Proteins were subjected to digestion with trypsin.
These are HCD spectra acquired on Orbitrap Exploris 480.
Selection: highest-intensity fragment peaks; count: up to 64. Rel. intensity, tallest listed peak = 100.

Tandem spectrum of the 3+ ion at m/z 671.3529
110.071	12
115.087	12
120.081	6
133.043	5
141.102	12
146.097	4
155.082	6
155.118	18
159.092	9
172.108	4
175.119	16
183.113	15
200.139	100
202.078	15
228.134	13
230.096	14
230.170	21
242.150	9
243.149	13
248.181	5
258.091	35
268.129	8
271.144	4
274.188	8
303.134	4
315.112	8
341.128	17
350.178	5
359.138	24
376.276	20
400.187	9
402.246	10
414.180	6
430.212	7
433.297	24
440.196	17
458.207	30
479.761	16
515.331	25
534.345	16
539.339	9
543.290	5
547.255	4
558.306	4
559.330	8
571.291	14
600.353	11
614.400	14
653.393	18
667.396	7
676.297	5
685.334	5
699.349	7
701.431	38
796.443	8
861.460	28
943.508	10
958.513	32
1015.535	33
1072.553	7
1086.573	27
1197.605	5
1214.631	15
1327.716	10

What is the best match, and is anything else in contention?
{"NIPC[Carbamidomethyl]TVIQAGPC[Carbamidomethyl]SVLQVR": "very strong, 99%"}

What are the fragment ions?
{"a2": 200.139, "y6": 701.431, "internal PC[Carbamidomethyl]": 258.091, "y9": 1015.535, "y8": 958.513, "internal PC[Carbamidomethyl]TV": 458.207, "y7": 861.460, "y10": 1086.573, "y4": 515.331, "internal PC[Carbamidomethyl]T": 359.138, "internal PC[Carbamidomethyl]T-H2O": 341.128, "y1": 175.119, "y8++": 479.761, "y11": 1214.631, "internal PC[Carbamidomethyl]TVI": 571.291, "internal PC[Carbamidomethyl]-CO": 230.096, "y5": 614.400, "b2": 228.134, "y12": 1327.716, "y3": 402.246, "internal IQ": 242.150, "y2": 274.188, "internal GPC[Carbamidomethyl]": 315.112, "internal PC[Carbamidomethyl]TVIQ": 699.349, "internal GP": 155.082, "b6": 685.334, "imm C(cam)": 133.043, "y11-NH3": 1197.605}

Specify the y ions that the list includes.
y1, y2, y3, y4, y5, y6, y7, y8, y9, y10, y11 and y12.